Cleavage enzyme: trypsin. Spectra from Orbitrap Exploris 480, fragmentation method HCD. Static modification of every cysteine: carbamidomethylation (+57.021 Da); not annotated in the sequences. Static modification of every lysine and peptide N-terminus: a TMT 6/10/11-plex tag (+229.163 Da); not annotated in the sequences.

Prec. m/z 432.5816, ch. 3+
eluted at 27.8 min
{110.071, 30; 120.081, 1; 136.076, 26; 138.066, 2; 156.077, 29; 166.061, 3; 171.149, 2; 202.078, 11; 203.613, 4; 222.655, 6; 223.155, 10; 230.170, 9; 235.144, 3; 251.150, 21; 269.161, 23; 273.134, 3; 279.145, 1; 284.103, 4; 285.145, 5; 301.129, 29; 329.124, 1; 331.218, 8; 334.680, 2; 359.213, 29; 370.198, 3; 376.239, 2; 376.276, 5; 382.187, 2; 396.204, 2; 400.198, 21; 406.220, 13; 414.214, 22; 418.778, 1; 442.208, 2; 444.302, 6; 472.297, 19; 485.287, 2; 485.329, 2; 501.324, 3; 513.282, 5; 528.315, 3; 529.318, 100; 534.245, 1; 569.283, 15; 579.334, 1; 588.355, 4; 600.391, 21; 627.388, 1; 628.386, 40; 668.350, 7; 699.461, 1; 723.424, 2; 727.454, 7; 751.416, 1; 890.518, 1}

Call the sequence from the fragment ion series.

Neutral precursor mass: 1294.723 Da, from m/z 432.5816 at charge 3+.

y-ion series, C-terminus onward, starting at 19.018 (water plus a proton):
y1 156.077: +137.059 = H
y2 269.161: +113.084 = L/I
y3 406.220: +137.059 = H
y4 569.283: +163.063 = Y
y5 668.350: +99.067 = V
Last y -> MH+ (whole peptide): 627.38 = an unread stretch

Stepping through the b ions from the N-terminus, beginning from a proton (1.007):
b1 359.213: +358.206 = E with the terminal +229.16
b2 472.297: +113.084 = L/I
b3 529.318: +57.021 = G
b4 628.386: +99.068 = V
b5 727.454: +99.068 = V
b6 890.518: +163.064 = Y
Gap from the last b ion to MH+ - H2O: 387.20 = an unread stretch

The peptide matched here is EIGVVYHLH; its mass is calculated as 1294.724 Da. These steps cannot tell L from I.

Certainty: high
Explained peaks: 110.071 imm. H, 136.076 imm. Y, 138.066 y1-H2O, 156.077 y1, 203.613 y3++, 230.170 whole tag, 251.150 y2-H2O, 269.161 y2, 273.134 int. YH-CO, 285.145 y4++, 301.129 int. YH, 331.218 a1, 334.680 y5++, 359.213 b1, 400.198 int. VYH, 406.220 y3, 414.214 int. YHL, 444.302 a2, 472.297 b2, 501.324 a3, 513.282 int. VYHL, 529.318 b3, 569.283 y4, 600.391 a4, 628.386 b4, 668.350 y5, 699.461 a5, 727.454 b5, 890.518 b6